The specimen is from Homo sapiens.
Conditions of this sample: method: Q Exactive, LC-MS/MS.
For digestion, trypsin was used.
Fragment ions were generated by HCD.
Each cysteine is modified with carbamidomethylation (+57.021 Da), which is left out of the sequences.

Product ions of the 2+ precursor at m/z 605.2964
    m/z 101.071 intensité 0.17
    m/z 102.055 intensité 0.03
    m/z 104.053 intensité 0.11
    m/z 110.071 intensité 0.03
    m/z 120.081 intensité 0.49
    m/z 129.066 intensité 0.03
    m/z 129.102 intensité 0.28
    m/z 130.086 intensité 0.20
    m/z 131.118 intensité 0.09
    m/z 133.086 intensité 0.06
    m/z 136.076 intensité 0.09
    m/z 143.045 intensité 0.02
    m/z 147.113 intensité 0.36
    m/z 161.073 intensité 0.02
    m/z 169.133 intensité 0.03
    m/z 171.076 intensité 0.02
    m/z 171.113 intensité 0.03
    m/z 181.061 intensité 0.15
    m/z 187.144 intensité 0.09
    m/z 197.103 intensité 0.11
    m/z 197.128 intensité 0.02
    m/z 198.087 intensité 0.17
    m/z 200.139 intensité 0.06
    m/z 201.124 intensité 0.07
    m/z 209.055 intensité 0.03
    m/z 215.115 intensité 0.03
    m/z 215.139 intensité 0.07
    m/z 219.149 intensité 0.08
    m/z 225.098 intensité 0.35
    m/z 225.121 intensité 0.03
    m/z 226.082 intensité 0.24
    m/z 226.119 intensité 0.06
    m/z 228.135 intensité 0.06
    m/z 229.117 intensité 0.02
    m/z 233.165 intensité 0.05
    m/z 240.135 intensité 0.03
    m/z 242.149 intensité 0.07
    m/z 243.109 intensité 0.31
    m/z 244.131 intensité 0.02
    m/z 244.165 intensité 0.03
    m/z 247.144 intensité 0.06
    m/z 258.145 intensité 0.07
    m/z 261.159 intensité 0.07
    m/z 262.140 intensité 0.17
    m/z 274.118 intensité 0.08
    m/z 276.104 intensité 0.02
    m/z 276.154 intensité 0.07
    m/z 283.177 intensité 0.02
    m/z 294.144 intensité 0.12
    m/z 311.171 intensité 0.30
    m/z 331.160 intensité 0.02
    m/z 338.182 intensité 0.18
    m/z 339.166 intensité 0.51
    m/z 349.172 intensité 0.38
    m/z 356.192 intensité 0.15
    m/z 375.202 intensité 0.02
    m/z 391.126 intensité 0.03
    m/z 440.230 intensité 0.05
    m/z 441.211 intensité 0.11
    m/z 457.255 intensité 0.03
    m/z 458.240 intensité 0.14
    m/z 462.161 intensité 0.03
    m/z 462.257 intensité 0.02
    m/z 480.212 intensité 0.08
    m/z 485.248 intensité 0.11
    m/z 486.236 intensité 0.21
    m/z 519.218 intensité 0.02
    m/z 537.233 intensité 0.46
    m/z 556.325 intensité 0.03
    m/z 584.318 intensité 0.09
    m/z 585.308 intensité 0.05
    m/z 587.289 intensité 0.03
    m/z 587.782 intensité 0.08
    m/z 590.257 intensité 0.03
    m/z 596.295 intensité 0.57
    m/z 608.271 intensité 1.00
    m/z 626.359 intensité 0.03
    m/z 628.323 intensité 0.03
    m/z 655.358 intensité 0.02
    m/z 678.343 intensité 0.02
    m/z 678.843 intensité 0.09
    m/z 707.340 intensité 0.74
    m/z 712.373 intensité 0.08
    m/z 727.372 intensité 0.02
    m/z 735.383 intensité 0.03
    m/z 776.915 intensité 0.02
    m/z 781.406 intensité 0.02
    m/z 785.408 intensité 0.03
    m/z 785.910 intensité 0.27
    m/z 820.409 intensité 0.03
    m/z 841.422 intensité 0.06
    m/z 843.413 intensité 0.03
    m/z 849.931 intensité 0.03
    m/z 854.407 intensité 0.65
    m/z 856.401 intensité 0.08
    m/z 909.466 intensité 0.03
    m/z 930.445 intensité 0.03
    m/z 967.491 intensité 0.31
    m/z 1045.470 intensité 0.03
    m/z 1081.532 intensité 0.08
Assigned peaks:
ion	m/z
y1+	147.113
y2+	262.140
y3+	349.172
y4+	480.212
y5+	537.233
y6+	608.271
y7+	707.340
y8+	854.407
y9+	967.491
y10+	1081.532
b2+	243.109
b3+	356.192
y1-H2O+	129.102
y1-NH3+	130.086
y2-H2O+	244.131
y3-H2O+	331.160
y5-H2O+	519.218
y6-H2O+	590.257
b2-H2O+	225.098
b2-NH3+	226.082
b3-H2O+	338.182
b3-NH3+	339.166
b4-H2O+	485.248
b4-NH3+	486.236
b5-H2O+	584.318
b5-NH3+	585.308
b6-H2O+	655.358
b7-H2O+	712.373
b8-H2O+	843.413
b9-H2O+	930.445
b10-H2O+	1045.470
a1+	101.071
a2+	215.115
precursor-H2O++	596.295
int AG	129.066
int VA	171.113
int NL-CO	200.139
int FV-CO	219.149
int NL	228.135
int LF-CO	233.165
int FV	247.144
int LF	261.159
int GMS	276.104
int NLF	375.202
int GMSD	391.126
imm(M)	104.053
imm(F)	120.081
Sequence: QNLFVAGMSDK - 90%
Modified residues: none
Molecular formula: C52H84N14O17S
Monoisotopic mass: 1208.5860 Da
Mass error: -6.4 ppm
Cleavages seen: 10 of 10
From protein: Pre-mRNA-processing factor 17 (CDC40, O60508)
Residues: 388-398
Order not fixed by the main ion series: none